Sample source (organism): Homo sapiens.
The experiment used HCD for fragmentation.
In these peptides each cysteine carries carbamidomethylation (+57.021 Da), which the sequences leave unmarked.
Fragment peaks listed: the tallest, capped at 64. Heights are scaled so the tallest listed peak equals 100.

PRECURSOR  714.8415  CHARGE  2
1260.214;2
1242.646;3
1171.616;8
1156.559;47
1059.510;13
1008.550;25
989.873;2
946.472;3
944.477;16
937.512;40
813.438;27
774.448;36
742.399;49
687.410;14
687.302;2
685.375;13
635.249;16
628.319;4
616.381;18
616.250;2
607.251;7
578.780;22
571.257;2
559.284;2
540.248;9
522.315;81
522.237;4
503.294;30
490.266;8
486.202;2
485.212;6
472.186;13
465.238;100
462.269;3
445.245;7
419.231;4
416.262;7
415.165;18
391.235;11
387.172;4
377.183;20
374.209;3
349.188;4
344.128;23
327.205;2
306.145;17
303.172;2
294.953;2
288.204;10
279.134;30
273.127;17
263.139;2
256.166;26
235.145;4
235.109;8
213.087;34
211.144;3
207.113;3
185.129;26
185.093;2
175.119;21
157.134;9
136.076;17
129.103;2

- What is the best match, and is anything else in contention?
  (+42.01)-MVPDMAGYPHIR (99%)

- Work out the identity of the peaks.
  {"Y immonium": 136.076, "y1": 175.119, "b2": 273.127, "y2": 288.204, "PDM internal": 344.128, "PDMA internal": 415.165, "PDMAG internal": 472.186, "b4": 485.212, "y4": 522.315, "y10 2+": 578.780, "b5": 616.250, "y11 2+": 628.319, "PDMAGY internal": 635.249, "y5": 685.375, "y6": 742.399, "y7": 813.438, "y8": 944.477, "y9": 1059.510, "y10": 1156.559}

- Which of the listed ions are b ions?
  b2, b4 and b5.

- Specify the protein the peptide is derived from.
  E3 ubiquitin-protein ligase Arkadia (RNF111, Q6ZNA4), residues 850 to 861.

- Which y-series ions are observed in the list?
  y1, y2, y4, y5, y6, y7, y8, y9, y10 and y11.